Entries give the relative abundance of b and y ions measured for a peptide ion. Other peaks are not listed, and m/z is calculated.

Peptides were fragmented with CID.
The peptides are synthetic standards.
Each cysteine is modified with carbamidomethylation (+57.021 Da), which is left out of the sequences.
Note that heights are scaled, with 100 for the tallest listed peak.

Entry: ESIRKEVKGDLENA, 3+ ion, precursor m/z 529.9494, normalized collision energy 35
204.10 8 y2
217.08 1 b2
307.68 1 b5++
330.17 1 b3
333.14 1 y3
372.21 2 b6++
421.74 1 b7++
423.22 2 y8++
446.22 1 y4
485.79 28 b8++
486.27 28 b4
514.30 1 b9++
551.79 1 y10++
561.25 1 y5
571.81 2 b10++
614.36 2 b5
618.27 3 y6
628.35 5 b11++
629.84 1 y11++
686.38 3 y12++
692.88 100 b12++
743.40 1 b6
746.37 1 y7
749.90 49 b13++
842.47 4 b7
845.44 1 y8
970.57 1 b8
974.48 1 y9
1027.59 1 b9
1142.62 1 b10
1255.70 1 b11

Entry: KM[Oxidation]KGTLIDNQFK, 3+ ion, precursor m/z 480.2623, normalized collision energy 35
147.11 3 y1
202.62 1 b3++
231.13 1 b4++
268.64 1 y4++
276.14 5 b2
281.65 1 b5++
294.18 8 y2
326.16 2 y5++
338.20 17 b6++
382.70 20 y6++
394.74 29 b7++
404.23 3 b3
422.24 3 y3
439.24 5 y7++
452.25 21 b8++
461.25 6 b4
509.27 4 b9++
518.28 3 y9++
536.28 33 y4
562.30 6 b5
573.30 8 b10++
582.32 4 y10++
646.84 17 b11++
651.31 100 y5
655.84 39 y11++
675.39 8 b6
764.39 40 y6
788.47 4 b7
877.48 3 y7
903.50 1 b8
978.53 1 y8
1017.54 1 b9
1035.55 1 y9
1145.60 1 b10

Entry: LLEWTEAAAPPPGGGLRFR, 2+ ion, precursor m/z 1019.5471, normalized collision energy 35
322.19 4 y2
356.22 4 b3
478.29 3 y3
478.77 5 y9++
527.30 15 y10++
542.30 3 b4
562.82 5 y11++
591.37 3 y4
598.34 3 y12++
633.86 48 y13++
643.34 2 b5
648.39 1 y5
698.38 7 y14++
705.42 13 y6
748.90 7 y15++
762.44 3 y7
772.39 4 b6
841.94 100 y16++
843.42 14 b7
859.49 12 y8
906.46 10 y17++
914.46 9 b8
956.54 13 y9
963.01 4 y18++
985.50 14 b9
1053.60 89 y10
1082.55 4 b10
1124.63 18 y11
1179.60 9 b11
1195.67 10 y12
1266.71 18 y13
1276.66 1 b12
1333.68 2 b13
1390.70 1 b14
1395.75 3 y14
1496.80 2 y15
1560.81 1 b16
1682.88 1 y16
1716.91 6 b17
1863.98 8 b18

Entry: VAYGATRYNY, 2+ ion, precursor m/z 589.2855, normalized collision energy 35
171.11 1 b2
182.08 14 y1
296.12 7 y2
334.18 9 b3
360.20 1 b7++
391.20 4 b4
394.19 1 y6++
422.70 1 y7++
459.19 11 y3
462.23 11 b5
498.75 100 b9++
504.23 100 y8++
539.75 4 y9++
563.28 8 b6
615.29 6 y4
716.34 28 y5
719.38 19 b7
787.37 8 y6
844.39 24 y7
882.45 18 b8
996.49 23 b9
1007.46 23 y8
1078.50 3 y9

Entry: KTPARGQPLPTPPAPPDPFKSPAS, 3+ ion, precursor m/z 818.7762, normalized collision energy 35
230.15 1 b2
245.14 1 y5++
274.14 5 y3
327.20 1 b3
361.17 7 y4
367.20 1 y7++
370.21 1 b7++
398.24 1 b4
418.74 1 b8++
473.24 1 y9++
475.28 11 b9++
489.27 2 y5
521.76 21 y10++
523.81 2 b10++
554.34 2 b5
557.28 2 y11++
574.33 11 b11++
605.81 1 y12++
611.36 2 b6
622.86 5 b12++
654.34 100 y13++
671.39 3 b13++
706.90 31 b14++
733.39 44 y7
739.42 11 b7
753.39 34 y15++
755.43 9 b15++
803.96 8 b16++
809.93 17 y16++
836.47 1 b8
848.41 1 y8
858.45 11 y17++
861.47 79 b17++
922.48 1 y18++
945.47 6 y9
949.56 27 b9
983.53 15 b19++
1029.04 3 y20++
1042.52 26 y10
1046.61 1 b10
1047.58 28 b20++
1064.56 3 y21++
1091.09 17 b21++
1113.09 82 y22++
1113.56 82 y11
1139.62 1 b22++
1147.66 22 b11
1163.61 33 y23++
1210.61 10 y12
1244.71 1 b12
1307.66 10 y13
1341.76 1 b13
1408.71 1 y14
1412.80 10 b14
1505.76 7 y15
1509.85 1 b15
1618.85 1 y16
1715.90 1 y17
1721.93 1 b17

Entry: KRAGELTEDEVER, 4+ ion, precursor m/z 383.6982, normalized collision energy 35
119.42 1 b3+++
138.43 1 b4+++
152.58 1 y2++
175.12 7 y1
181.44 1 b5+++
202.12 22 y3++
207.13 1 b4++
219.13 1 b6+++
252.82 1 b7+++
266.64 4 y4++
271.66 1 b5++
285.20 1 b2
295.83 4 b8+++
304.16 78 y2
324.15 10 y5++
328.20 6 b6++
334.17 10 b9+++
356.24 3 b3
377.19 1 b10+++
378.72 1 b7++
403.23 69 y3
410.21 40 b11+++
413.26 1 b4
439.20 1 y7++
443.24 85 b8++
453.22 3 b12+++
468.56 3 y12+++
500.76 97 b9++
532.27 8 y4
542.30 1 b5
560.26 1 y9++
565.28 100 b10++
588.77 1 y10++
614.81 2 b11++
624.29 1 y11++
647.30 2 y5
655.39 1 b6
679.33 1 b12++
702.34 1 y12++
756.44 1 b7
776.34 1 y6
885.48 1 b8

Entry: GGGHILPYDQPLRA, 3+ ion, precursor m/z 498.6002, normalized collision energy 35
155.07 1 b4++
172.07 1 b3
180.12 1 y3++
228.65 14 y4++
246.16 4 y2
268.15 3 b6++
292.68 4 y5++
309.13 1 b4
316.68 7 b7++
350.19 9 y6++
359.24 9 y3
398.21 29 b8++
422.21 5 b5
431.72 6 y7++
455.72 27 b9++
456.29 100 y4
480.25 83 y8++
519.75 61 b10++
535.30 26 b6
536.79 11 y9++
568.28 5 b11++
584.35 18 y5
593.33 5 y10++
624.82 7 b12++
632.35 4 b7
661.86 2 y11++
690.38 2 y12++
699.38 12 y6
702.87 34 b13++
718.89 1 y13++
795.41 21 b8
862.44 2 y7
910.44 7 b9
959.49 1 y8
1038.50 5 b10

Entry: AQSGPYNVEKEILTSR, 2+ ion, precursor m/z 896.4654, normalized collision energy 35
262.15 1 y2
287.14 1 b3
344.16 1 b4
363.20 7 y3
441.21 2 b5
476.28 12 y4
488.28 2 y8++
589.37 20 y5
594.83 2 y10++
602.29 2 b11++
604.27 2 b6
658.83 2 b12++
676.36 3 y11++
715.37 1 b13++
718.32 26 b7
718.41 26 y6
724.89 31 y12++
753.40 37 y13++
765.89 4 b14++
796.92 100 y14++
809.41 2 b15++
817.38 6 b8
846.50 33 y7
860.95 16 y15++
946.43 4 b9
975.55 37 y8
1074.52 27 b10
1074.62 27 y9
1188.66 23 y10
1203.56 7 b11
1316.65 12 b12
1351.72 4 y11
1429.73 7 b13
1448.77 12 y12
1505.80 7 y13
1530.78 3 b14
1592.83 15 y14
1617.81 3 b15
1720.89 1 y15

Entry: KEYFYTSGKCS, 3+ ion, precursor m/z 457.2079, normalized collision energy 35
197.59 1 y3++
211.11 1 b3++
226.10 2 y4++
258.14 1 b2
266.08 13 y2
269.62 25 y5++
320.14 31 y6++
366.17 11 b5++
394.18 14 y3
401.67 6 y7++
416.70 100 b6++
421.21 44 b3
451.20 11 y4
460.21 1 b7++
475.21 1 y8++
538.23 60 y5
552.77 2 b9++
556.74 1 y9++
568.28 30 b4
621.26 3 y10++
632.79 13 b10++
639.28 25 y6
731.34 33 b5
802.34 1 y7
832.39 10 b6
919.42 1 b7
949.41 1 y8
976.44 1 b8
1104.54 1 b9

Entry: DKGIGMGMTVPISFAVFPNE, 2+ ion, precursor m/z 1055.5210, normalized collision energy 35
301.15 1 b3
359.16 43 y3
414.23 1 b4
471.26 1 b5
506.22 45 y4
544.27 1 b11++
602.30 4 b6
605.29 4 y5
644.33 1 b13++
659.32 2 b7
676.33 5 y6
753.38 2 b15++
790.36 7 b8
802.91 2 b16++
823.40 4 y7
876.45 5 b17++
891.41 10 b9
910.43 8 y8
924.97 3 b18++
990.47 100 b10
1023.51 2 y9
1087.53 1 b11
1120.57 79 y10
1200.61 10 b12
1219.64 6 y11
1287.64 3 b13
1320.68 4 y12
1434.71 5 b14
1451.72 1 y13
1505.75 4 b15
1508.75 5 y14
1604.82 18 b16
1639.79 1 y15
1696.81 1 y16
1751.89 20 b17
1809.89 1 y17
1848.94 1 b18
1866.91 1 y18

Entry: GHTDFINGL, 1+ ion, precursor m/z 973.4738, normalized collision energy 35
296.14 2 b3
303.17 1 y3
411.16 11 b4
416.25 1 y4
558.23 33 b5
563.32 4 y5
671.31 100 b6
678.35 2 y6
779.39 11 y7
785.36 65 b7
842.38 36 b8
916.45 1 y8

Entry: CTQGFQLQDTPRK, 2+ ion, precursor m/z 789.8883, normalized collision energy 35
262.09 4 b2
303.21 2 y2
390.14 7 b3
400.27 24 y3
429.25 3 y7++
447.17 3 b4
493.27 2 y8++
501.31 100 y4
594.23 7 b5
595.32 4 y10++
616.34 30 y5
659.35 15 y11++
709.87 10 y12++
716.84 12 b12++
722.29 9 b6
744.40 42 y6
835.38 10 b7
857.48 33 y7
963.44 9 b8
985.54 35 y8
1078.46 54 b9
1132.61 13 y9
1179.51 8 b10
1189.63 37 y10
1276.56 1 b11
1317.69 7 y11
1418.74 1 y12
1432.66 3 b12

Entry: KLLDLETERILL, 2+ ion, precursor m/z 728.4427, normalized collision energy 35
242.19 2 b2
245.19 1 y2
355.27 5 b3
358.27 1 y3
407.24 1 b7++
437.26 1 y7++
470.30 19 b4
471.76 4 b8++
514.37 9 y4
549.81 27 b9++
551.31 1 y9++
583.38 12 b5
606.35 47 b10++
643.41 7 y5
662.90 100 b11++
712.42 7 b6
744.46 20 y6
813.47 2 b7
873.50 25 y7
942.51 5 b8
986.59 39 y8
1098.62 3 b9
1101.61 22 y9
1211.70 4 b10
1214.70 28 y10
1324.78 1 b11
1327.78 16 y11